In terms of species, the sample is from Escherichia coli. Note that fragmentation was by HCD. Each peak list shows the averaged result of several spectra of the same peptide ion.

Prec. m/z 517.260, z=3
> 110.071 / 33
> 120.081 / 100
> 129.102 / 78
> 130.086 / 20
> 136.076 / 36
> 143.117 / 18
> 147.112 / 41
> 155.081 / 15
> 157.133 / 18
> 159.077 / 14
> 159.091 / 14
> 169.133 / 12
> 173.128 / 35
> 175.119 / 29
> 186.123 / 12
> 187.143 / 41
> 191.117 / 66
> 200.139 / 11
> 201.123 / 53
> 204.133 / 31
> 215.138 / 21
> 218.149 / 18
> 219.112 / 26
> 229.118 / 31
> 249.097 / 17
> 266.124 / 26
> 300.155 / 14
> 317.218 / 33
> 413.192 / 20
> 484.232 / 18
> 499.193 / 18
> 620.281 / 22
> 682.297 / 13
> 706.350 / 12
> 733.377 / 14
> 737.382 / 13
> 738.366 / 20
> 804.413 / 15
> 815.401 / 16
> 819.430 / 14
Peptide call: HQFAQSLN(deam)YEIAK
Confidence in the match: secure
Modifications: deamidation on N8
Elemental formula: C70H104N18O22
Theoretical neutral mass: 1548.7573 Da
Share of listed intensity explained: 48%
Bond coverage: 6 of 12
Species: Escherichia coli
Interpreted peaks: Imm-H at 110.07; Imm-F at 120.08; y1-H2O at 129.10; y1-NH3 at 130.09; Imm-Y at 136.08; y1 at 147.11; y2-H2O at 200.14; y2-NH3 at 201.12; y2 at 218.15; b2-NH3 at 249.10; b2 at 266.12; b3 at 413.19; b4 at 484.23; b6-NH3 at 682.30; y6 at 738.37